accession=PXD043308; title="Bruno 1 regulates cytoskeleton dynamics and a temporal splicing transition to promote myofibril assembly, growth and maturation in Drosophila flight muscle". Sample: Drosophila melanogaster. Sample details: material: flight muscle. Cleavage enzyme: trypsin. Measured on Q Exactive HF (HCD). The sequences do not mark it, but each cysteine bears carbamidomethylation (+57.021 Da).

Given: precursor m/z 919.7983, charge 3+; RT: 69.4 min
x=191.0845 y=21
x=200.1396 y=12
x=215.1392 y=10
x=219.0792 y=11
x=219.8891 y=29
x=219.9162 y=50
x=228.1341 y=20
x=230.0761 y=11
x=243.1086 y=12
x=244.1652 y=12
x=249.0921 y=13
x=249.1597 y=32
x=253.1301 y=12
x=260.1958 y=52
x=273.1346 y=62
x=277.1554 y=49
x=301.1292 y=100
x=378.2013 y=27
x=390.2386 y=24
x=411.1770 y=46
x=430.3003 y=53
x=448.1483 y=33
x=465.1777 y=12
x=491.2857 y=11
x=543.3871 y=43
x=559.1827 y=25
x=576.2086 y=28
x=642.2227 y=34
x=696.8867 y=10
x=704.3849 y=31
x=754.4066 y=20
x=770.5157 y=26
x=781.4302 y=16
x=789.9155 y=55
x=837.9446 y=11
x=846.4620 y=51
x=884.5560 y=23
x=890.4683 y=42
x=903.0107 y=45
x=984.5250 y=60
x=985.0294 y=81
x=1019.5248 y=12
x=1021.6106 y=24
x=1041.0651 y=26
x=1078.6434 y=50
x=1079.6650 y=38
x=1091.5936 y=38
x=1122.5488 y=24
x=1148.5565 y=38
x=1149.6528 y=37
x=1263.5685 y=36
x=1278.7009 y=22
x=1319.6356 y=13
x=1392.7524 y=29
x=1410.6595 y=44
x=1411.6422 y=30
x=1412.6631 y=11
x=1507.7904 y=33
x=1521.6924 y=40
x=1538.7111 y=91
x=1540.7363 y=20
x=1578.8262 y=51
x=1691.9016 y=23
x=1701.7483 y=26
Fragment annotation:
985.0294: y19²⁺ M+1
984.5250: y19²⁺
789.9155: y16²⁺
430.3003: y4
260.1958: y2
1578.8262: y16
846.4620: y17²⁺
1078.6434: y11
277.1554: internal IY
903.0107: y18²⁺
543.3871: y5
1091.5936: y21²⁺
1149.6528: y12
1507.7904: y15
448.1483: b4
249.1597: internal IY-CO
1392.7524: y14
576.2086: b5
378.2013: internal TIY
770.5157: y8
1041.0651: y20²⁺
559.1827: b5-NH3
1021.6106: y10
390.2386: internal IYL
1691.9016: y17
884.5560: y9
1278.7009: y13
191.0845: a2
754.4066: y15²⁺
228.1341: internal GAV
243.1086: internal NQ
219.0792: b2
491.2857: internal TIYL
837.9446: y17-NH3²⁺
230.0761: internal DN
696.8867: y14²⁺
215.1392: internal TI
Peptide matches: {"MSDNQTIYLLADNEAGHNGAVLGLLK": "99%"}
Elemental formula: C119H193N33O40S
Calculated monoisotopic mass: 2756.3803 Da
Mass error: -2.6 ppm
Explained intensity: 57%
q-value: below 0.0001
Neutral mass: 2756.373 Da